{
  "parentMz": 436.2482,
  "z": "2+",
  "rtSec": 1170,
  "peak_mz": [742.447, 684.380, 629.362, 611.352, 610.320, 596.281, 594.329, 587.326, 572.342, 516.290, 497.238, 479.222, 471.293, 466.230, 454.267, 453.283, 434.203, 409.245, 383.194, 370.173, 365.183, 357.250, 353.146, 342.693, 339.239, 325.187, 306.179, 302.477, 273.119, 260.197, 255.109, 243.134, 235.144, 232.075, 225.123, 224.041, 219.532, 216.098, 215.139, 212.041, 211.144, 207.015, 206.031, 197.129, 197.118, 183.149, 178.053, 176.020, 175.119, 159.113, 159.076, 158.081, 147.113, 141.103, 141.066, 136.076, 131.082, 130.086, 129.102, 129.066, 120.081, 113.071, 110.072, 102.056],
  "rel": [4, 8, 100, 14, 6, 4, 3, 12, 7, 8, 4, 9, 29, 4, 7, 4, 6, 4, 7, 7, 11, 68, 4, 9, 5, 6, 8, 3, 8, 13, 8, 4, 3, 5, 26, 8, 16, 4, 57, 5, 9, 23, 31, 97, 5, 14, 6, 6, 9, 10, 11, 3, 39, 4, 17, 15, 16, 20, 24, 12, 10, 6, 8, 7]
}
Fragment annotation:
147.113 y1 +K
260.197 y2 +L
357.250 y3 +P
471.293 y4 +N
572.342 y5 +T
629.362 y6 +G
742.447 y7 +L
243.134 b2 +EL
129.102 y1-H2O
130.086 y1-NH3
339.239 y3-H2O
453.283 y4-H2O
454.267 y4-NH3
611.352 y6-H2O
306.179 y6-H2O(2+)
225.123 b2-H2O
383.194 b4-H2O
497.238 b5-H2O
102.056 a1
215.139 a2
131.082 internal GT-CO
141.066 internal GT-H2O
159.076 internal GT
183.149 internal PL-CO
211.144 internal PL
216.098 internal TN
255.109 internal GTN-H2O
273.119 internal GTN
325.187 internal NPL
370.173 internal GTNP
Putative peptide: ELGTNPLK - confident, 99%
Matched intensity: 60%
Protein's organism: Homo sapiens
Observed mass: 870.482 Da
Termini: one end was not made by the enzyme

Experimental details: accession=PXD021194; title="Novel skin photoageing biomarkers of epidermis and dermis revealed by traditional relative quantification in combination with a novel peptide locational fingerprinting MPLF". The analysed material came from Homo sapiens. The study asks how chronic sun exposure (photoageing) changes the proteome of human skin epidermis and dermis. Full-thickness biopsies from photoexposed forearm and photoprotected buttock of aged healthy volunteers were separated into epidermis and dermis. The samples were analysed by label-free proteomics using MS1 abundance and peptide location fingerprinting. Digestion enzyme: trypsin. The experiment used Q Exactive as its mass spectrometer.